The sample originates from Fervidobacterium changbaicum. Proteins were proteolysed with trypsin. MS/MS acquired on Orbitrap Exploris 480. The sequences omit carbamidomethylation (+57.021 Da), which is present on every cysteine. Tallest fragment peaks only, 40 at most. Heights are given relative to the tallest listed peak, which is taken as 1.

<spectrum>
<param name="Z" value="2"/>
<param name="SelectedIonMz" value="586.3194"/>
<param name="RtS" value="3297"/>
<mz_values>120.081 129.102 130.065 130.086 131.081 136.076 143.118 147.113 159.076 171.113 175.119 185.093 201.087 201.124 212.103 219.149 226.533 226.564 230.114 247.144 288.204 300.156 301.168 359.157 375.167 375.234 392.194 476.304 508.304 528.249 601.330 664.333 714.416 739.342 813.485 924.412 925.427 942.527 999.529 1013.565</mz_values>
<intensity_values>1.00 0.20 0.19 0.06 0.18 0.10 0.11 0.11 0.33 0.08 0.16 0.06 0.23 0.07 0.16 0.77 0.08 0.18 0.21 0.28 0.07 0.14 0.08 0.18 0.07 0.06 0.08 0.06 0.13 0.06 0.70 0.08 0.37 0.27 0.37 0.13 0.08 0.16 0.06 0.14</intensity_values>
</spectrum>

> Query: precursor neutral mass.
Computed: 1170.624 Da. Method: (m/z − 1.00728) × 2.

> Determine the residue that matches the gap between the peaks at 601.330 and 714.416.
Gap 113.086: leucine or isoleucine (L/I), residue mass 113.084.

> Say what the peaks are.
{"175.119": "y1 +R", "375.234": "y3 +IS", "601.330": "y5 +PE", "301.168": "y5 2+", "714.416": "y6 +L", "813.485": "y7 +V", "942.527": "y8 +E", "1013.565": "y9 +A", "159.076": "b2 +SA", "230.114": "b3 +A", "359.157": "b4 +E", "212.103": "b3-H2O", "131.081": "a2", "300.156": "int. AEV"}

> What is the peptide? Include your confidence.
1. SAAEVLPEISR, probability 0.99